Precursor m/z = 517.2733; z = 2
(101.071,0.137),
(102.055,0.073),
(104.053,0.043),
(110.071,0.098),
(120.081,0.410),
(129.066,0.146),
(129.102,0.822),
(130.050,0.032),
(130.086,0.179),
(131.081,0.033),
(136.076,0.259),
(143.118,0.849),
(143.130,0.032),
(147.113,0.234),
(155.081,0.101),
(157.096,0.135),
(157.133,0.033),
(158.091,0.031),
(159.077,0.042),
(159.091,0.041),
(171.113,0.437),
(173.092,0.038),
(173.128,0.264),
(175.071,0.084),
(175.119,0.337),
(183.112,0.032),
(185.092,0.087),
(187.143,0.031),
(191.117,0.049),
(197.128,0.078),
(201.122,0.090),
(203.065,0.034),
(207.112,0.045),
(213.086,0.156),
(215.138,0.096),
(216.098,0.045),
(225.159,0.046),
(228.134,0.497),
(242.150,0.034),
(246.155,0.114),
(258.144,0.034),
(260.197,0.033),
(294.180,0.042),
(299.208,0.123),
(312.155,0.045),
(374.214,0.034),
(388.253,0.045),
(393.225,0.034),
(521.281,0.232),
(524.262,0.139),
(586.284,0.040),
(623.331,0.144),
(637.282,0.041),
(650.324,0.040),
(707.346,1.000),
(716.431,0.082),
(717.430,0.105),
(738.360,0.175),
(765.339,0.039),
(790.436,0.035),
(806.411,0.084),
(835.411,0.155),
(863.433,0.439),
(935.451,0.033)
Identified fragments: y1 175.119, y2 246.155, y3 374.214, y4 521.281, y5 650.324, y6 707.346, y7 806.411, y8 863.433, b2 171.113, b3 228.134, y1-NH3 158.091, a2 143.118, int(GV-CO) 129.102, int(GV) 157.096, immonium Q 101.071, immonium E 102.055, immonium F 120.081
Peptide call: GLGVGEFQAR - 0.99
Precursor error: -3.1 ppm
Cleavages seen: 8 of 9
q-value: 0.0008
Protein match: Peroxiredoxin-like 2 activated in M-CSF stimulated monocytes (PCOR1329_LOCUS13350, A0ABN9QMX4)
Observed mass: 1032.532 Da

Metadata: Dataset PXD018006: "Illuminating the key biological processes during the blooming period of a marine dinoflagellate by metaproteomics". The sample was sourced from Prorocentrum donghaiense. Sample details: material: cells (field phytoplankton); setting: coastal sea, dinoflagellate bloom area; extract: tryptic peptides, high-pH reversed-phase fraction. Digestion was done with trypsin. Instrument: Q Exactive HF; fragmentation: HCD.